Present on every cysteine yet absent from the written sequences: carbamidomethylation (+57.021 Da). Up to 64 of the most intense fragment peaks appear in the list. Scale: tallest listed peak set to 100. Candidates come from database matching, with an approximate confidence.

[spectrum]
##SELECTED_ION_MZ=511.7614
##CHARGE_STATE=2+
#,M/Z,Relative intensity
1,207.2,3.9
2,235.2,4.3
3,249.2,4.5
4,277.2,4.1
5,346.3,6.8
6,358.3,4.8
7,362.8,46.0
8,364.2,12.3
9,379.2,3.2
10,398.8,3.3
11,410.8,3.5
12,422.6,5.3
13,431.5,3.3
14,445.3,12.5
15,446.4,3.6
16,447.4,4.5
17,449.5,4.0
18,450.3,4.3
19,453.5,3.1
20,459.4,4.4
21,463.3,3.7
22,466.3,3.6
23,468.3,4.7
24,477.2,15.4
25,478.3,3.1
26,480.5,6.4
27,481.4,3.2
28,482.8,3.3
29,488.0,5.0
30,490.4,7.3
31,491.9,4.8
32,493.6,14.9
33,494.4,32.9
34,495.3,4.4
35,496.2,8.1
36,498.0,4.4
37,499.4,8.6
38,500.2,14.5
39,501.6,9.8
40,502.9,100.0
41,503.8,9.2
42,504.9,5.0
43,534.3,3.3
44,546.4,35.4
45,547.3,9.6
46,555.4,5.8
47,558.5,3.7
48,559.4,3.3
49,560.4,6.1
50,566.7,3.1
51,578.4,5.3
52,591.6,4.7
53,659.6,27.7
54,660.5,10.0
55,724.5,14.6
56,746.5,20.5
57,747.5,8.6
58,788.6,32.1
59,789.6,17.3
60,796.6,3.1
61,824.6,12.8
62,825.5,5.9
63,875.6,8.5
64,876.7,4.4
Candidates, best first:
1. FSELTSNPK, 99%
Chemical formula: C45H71N11O16
Calculated mass: 1021.5080 Da
Explained intensity: 49%
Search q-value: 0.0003
Observed mass: 1021.508 Da
Peak annotations:
m/z 207.2: a2
m/z 235.2: b2
m/z 346.3: b3-H2O
m/z 358.3: y3
m/z 364.2: b3
m/z 445.3: y4
m/z 446.4: y4 isotope
m/z 459.4: b4-H2O
m/z 477.2: b4
m/z 478.3: b4 isotope
m/z 502.9: p-H2O 2+
m/z 546.4: y5
m/z 547.3: y5 isotope
m/z 560.4: b5-H2O
m/z 578.4: b5
m/z 659.6: y6
m/z 660.5: y6 isotope
m/z 788.6: y7
m/z 789.6: y7 isotope
m/z 875.6: y8

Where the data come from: Source species: Selaginella moellendorffii. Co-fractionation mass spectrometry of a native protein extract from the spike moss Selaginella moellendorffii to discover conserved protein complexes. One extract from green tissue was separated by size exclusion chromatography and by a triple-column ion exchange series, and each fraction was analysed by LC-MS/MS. Sample conditions: run type: fraction series; material: green tissue; extract: native protein extract, size exclusion chromatography; fraction: SEC fraction 30. Proteins were cut into peptides with trypsin. Data were collected on Orbitrap Fusion Lumos. MS2 resolution: low (0.5 m/z tolerance).